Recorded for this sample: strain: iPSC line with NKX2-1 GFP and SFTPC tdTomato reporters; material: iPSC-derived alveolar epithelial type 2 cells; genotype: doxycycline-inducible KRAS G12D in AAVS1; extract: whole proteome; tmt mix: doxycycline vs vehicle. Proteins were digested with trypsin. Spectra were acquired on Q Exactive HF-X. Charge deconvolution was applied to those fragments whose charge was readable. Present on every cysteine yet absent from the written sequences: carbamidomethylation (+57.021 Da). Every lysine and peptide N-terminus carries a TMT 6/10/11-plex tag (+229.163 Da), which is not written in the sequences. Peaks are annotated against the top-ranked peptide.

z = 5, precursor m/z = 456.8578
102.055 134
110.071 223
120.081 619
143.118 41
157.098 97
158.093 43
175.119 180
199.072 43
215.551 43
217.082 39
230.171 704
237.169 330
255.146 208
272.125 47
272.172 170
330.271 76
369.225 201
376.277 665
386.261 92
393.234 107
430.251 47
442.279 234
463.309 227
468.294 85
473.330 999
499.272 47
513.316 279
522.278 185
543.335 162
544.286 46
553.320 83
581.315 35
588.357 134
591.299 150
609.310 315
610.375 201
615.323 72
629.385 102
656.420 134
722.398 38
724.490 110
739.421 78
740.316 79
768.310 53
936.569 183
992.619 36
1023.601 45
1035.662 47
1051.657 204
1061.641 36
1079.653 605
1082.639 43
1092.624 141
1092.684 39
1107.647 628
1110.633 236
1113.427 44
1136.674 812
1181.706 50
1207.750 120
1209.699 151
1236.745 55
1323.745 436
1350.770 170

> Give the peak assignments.
376.277 [y1]; 463.309 [y2]; 610.375 [y3]; 739.421 [y4]; 724.490 [b2]; 936.569 [b4]; 1023.601 [b5]; 1110.633 [b6]; 1209.699 [b7]; 1323.745 [b8]; 722.398 [y4-NH3]; 1092.624 [b6-H2O]; 1082.639 [a6]; 1181.706 [a7]; 102.055 [imm. E]; 110.071 [imm. H]; 120.081 [imm. F]; 230.171 [cleaved tag]

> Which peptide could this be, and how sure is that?
KHPDSSVNFAEFSK
P(correct): 0.99
Lower-ranked matches: none

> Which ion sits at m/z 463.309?
m/z: 463.309 | Ion: y2 | Description: the last 2 residues (SK), charge 1+

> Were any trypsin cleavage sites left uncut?
Yes: after K1 (1 in all).

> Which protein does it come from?
High mobility group protein B2 (HMGB2, P26583), residues 30 to 43.

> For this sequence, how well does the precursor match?
The m/z should be 456.8576 in theory, so the error is +0.3 ppm.